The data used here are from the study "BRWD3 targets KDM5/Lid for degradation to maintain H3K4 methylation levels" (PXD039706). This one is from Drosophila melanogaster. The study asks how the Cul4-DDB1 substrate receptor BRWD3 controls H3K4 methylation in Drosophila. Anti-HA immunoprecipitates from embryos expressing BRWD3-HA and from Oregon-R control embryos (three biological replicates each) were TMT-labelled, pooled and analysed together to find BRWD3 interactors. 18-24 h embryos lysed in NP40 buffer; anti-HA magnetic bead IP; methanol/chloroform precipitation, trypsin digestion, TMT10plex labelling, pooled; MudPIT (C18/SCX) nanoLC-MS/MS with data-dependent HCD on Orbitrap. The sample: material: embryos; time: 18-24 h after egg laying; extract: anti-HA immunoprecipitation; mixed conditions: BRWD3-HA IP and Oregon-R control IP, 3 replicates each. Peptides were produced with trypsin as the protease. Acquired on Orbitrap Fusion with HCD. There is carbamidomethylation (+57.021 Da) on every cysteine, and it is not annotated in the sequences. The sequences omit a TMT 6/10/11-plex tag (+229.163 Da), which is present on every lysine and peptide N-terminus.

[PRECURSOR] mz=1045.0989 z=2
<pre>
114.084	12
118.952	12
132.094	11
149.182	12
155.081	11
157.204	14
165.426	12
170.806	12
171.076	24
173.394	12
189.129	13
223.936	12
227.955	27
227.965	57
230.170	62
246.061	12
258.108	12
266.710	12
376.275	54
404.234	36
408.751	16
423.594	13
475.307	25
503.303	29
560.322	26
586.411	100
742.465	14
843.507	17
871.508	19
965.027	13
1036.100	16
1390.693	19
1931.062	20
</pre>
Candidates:
  SSVGPLTGSGSGSSLPIK (very likely)
Molecular formula: C85[13C]8H159N21[15N]2O30; Calculated monoisotopic mass: 2088.1832 Da; Precursor mass error: +0.0 ppm; Intensity explained: 55%; Bonds covered: 7 of 17; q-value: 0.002
Fragment annotation: 376.28 is y1; 586.41 is y3; 404.23 is b2; 503.30 is b3; 560.32 is b4; 871.51 is b7; 1390.69 is b14; 475.31 is a3; 843.51 is a7; 1036.10 is precursor-H2O++; 155.08 is internal-GP; 230.17 is tag ion